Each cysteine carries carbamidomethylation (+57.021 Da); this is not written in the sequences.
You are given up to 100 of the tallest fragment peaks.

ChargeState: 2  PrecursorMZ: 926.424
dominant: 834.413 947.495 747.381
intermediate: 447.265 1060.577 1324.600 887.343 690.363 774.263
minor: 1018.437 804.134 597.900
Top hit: DSKYNCHLMENIEAK (60%)
Measured neutral mass: 1850.833 Da
Peak labels: 834.413 = y7+, 947.495 = y8+, 1018.437 = b8+, 887.343 = b7-H2O+

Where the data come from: Sample organism: Arabidopsis thaliana. Sample details: strain: Col-0; time: 2.5 weeks growth; medium: soil, 16 hour photoperiod. Digestion of the proteins employed trypsin. Which instrument? Q Exactive.